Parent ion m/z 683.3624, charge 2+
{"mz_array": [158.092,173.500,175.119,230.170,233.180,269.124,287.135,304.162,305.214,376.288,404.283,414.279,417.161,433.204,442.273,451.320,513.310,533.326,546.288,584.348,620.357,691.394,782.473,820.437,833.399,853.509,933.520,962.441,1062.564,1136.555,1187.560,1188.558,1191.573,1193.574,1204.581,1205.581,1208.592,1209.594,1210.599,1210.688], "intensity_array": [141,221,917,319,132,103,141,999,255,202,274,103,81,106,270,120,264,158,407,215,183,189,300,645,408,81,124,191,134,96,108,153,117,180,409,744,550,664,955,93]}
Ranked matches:
1) [TMTpro]-VESAEIEER	almost certain, 99%
PTMs: a TMTpro tag on the N-terminus; Formula: C51[13C]7H97N13[15N]2O22; Precursor mass error: -0.4 ppm; Intensity explained: 47%; Cleavages seen: 8 of 8; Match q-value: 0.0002; From protein: RCG27144 (Gabpb1, A6HPY8); Residues: 327-335; Protein's organism: Rattus norvegicus; Order not shown by the fragments: none
Fragment matches:
175.119 → y1+
304.162 → y2+
433.204 → y3+
546.288 → y4+
833.399 → y7+
962.441 → y8+
404.283 → b1+
533.326 → b2+
620.357 → b3+
691.394 → b4+
820.437 → b5+
933.520 → b6+
1062.564 → b7+
158.092 → y1-NH3+
287.135 → y2-NH3+
376.288 → a1+
417.161 → int. ESAE
305.214 → tag ion

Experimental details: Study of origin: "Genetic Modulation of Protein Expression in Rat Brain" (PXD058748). The sample under study is from Rattus norvegicus. Sample details: material: whole brain. enzyme=trypsin. The instrument in this experiment was Orbitrap Fusion; ions were fragmented by HCD.